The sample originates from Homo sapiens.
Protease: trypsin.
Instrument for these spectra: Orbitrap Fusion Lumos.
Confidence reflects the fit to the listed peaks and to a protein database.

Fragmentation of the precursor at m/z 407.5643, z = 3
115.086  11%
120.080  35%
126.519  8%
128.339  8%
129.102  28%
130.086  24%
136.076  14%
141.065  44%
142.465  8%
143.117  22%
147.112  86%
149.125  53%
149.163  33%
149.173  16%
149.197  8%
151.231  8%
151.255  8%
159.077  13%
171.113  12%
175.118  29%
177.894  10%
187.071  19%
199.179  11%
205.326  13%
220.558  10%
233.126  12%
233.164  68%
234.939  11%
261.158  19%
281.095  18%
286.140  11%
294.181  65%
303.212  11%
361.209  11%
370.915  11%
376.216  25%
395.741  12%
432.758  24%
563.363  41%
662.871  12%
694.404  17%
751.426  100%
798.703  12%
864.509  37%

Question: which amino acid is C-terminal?
R, that is, arginine.

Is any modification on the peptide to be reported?
Negative.

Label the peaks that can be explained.
m/z 175.118: y1
m/z 303.212: y2
m/z 563.363: y4
m/z 694.404: y5
m/z 751.426: y6
m/z 376.216: y6^2+
m/z 864.509: y7
m/z 432.758: y7^2+
m/z 187.071: b2
m/z 159.077: a2
m/z 286.140: int(DGL)
m/z 120.080: imm F

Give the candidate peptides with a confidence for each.
ADGLLGMFLKR [0.99]

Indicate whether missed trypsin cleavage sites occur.
1 altogether: after K10.

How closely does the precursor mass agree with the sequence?
The error is -3.0 ppm, given a calculated m/z of 407.5655.